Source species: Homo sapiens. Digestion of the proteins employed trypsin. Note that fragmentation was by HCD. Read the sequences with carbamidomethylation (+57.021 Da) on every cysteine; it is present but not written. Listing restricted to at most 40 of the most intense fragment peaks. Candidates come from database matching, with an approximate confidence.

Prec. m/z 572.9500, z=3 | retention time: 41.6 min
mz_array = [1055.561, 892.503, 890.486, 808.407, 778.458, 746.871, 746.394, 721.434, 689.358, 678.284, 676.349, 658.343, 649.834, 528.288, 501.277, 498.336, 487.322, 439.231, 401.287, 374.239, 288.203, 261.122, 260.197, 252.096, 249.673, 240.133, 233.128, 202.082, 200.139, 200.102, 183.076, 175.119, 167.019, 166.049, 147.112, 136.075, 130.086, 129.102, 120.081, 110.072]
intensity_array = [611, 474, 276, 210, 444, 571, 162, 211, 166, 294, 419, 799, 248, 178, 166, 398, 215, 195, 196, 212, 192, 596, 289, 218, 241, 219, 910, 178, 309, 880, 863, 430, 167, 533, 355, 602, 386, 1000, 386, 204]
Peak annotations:
| m/z | ion |
|---|---|
| 147.11 | y1 +K |
| 260.20 | y2 +L |
| 374.24 | y3 +N |
| 487.32 | y4 +L |
| 721.43 | y6 +PH |
| 778.46 | y7 +G |
| 892.50 | y8 +N |
| 1055.56 | y9 +Y |
| 528.29 | y9^2+ |
| 658.34 | y11^2+ +PY |
| 200.10 | b2 +AQ |
| 129.10 | y1-18 |
| 130.09 | y1-17 |
| 649.83 | y11-17^2+ |
| 183.08 | b2-17 |
| 233.13 | internal PY-28 |
| 261.12 | internal PY |
| 110.07 | imm(H) |
| 136.08 | imm(Y) |
Peptide: AQSN[Deamidated]PYYNGPHLNLK
Match confidence: 75%
Competing matches: AQSNPYYNGPHLNLK at M+1 (prob. 20%)
From protein: LIM domain only protein 7 (LMO7, Q8WWI1); Residues: 180-194; Protein's organism: Homo sapiens